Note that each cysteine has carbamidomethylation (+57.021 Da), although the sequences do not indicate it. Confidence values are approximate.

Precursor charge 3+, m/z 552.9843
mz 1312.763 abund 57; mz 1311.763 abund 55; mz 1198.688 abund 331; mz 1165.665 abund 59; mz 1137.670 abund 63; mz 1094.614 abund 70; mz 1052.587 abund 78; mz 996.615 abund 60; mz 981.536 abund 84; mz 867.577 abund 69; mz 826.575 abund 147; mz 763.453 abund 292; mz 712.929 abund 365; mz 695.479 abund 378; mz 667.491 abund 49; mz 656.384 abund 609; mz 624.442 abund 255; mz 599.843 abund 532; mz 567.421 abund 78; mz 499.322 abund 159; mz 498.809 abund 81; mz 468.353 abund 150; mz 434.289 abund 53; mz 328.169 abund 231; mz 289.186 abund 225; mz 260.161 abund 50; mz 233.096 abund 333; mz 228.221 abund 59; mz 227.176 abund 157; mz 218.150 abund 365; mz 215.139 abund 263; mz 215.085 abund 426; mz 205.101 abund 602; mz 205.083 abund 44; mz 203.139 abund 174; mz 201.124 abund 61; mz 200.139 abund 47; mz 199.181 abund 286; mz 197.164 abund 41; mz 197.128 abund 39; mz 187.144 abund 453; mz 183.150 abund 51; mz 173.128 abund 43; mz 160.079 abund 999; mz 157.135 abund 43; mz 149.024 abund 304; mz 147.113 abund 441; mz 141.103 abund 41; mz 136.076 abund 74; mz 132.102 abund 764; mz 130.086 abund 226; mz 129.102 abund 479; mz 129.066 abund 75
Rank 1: MTLLSDEVRLPIAAK (prob. 99%)
Error: +1.8 ppm
Intensity explained: 64%
From protein: Magnesium transporter MgtE intracellular domain-containing protein (CCNA_02138, A0A0H3C9Y2)
Organism: Caulobacter vibrioides
Measured neutral mass: 1655.931 Da
Peak identities: 129.102 [y1-H2O], 130.086 [y1-NH3], 147.113 [y1], 187.144 [int. TL-CO], 197.128 [int. TL-H2O], 199.181 [int. LL-CO], 200.139 [y2-H2O], 201.124 [y2-NH3], 205.101 [a2], 215.085 [b2-H2O], 215.139 [int. TL], 218.150 [y2], 227.176 [int. LL], 233.096 [b2], 289.186 [y3], 328.169 [b3-H2O], 434.289 [y8++], 498.809 [y9++], 499.322 [y5], 599.843 [y11++], 656.384 [y12++], 712.929 [y13++], 763.453 [y14++], 867.577 [y8], 996.615 [y9], 1094.614 [y10-NH3], 1198.688 [y11], 1311.763 [y12], 1312.763 [y12 13C]

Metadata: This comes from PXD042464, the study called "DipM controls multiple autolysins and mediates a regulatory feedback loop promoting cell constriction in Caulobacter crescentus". The sample analysed here came from Caulobacter vibrioides. Digestion enzyme: trypsin. Data were collected with HCD fragmentation on Q Exactive Plus.